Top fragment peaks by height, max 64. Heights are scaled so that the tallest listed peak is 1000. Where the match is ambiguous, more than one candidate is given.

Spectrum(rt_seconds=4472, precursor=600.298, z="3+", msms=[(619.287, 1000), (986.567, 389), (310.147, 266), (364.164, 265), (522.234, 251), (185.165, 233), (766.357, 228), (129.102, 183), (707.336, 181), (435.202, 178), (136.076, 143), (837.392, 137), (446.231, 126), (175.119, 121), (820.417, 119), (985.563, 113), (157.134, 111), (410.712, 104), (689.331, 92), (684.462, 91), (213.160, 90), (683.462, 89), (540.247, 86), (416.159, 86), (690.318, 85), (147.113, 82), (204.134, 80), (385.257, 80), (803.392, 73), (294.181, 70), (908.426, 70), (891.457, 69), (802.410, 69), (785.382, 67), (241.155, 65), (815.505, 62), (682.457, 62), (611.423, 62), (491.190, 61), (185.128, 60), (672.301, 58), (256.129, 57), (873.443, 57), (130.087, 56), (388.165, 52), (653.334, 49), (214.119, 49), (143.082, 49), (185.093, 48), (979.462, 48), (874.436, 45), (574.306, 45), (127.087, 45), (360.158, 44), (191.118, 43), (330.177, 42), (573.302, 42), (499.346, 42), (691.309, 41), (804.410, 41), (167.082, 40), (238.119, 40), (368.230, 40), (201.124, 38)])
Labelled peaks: 619.287 -> y6, 310.147 -> y6++, 364.164 -> y3, 522.234 -> y5, 766.357 -> y7, 129.102 -> y1-H2O, 707.336 -> b6, 435.202 -> y4, 837.392 -> y8, 446.231 -> b8++, 820.417 -> b7, 157.134 -> LA-CO internal, 410.712 -> b7++, 689.331 -> b6-H2O, 416.159 -> PSAC[Carbamidomethyl] internal, 147.113 -> y1, 204.134 -> y2, 803.392 -> b7-NH3, 908.426 -> y9, 891.457 -> b8, 802.410 -> b7-H2O, 185.128 -> LA internal, 256.129 -> PSA internal, 873.443 -> b8-H2O, 130.087 -> y1-NH3, 214.119 -> AAA internal, 143.082 -> AA internal, 185.093 -> PS internal, 979.462 -> y10, 874.436 -> b8-NH3, 330.177 -> b3, 167.082 -> PS-H2O internal, 238.119 -> PSA-H2O internal
Likeliest peptide: TGK[Carbamyl]ETFLAAAFPSAC[Carbamidomethyl]GK
Conf.: likely
Other candidates: [Carbamyl]-TGKETFLAAAFPSAC[Carbamidomethyl]GK - unlikely

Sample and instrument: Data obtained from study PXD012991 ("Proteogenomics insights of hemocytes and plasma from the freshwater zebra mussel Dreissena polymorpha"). The sample derives from Dreissena polymorpha. The enzyme used for digestion was trypsin. MS instrument: Q Exactive.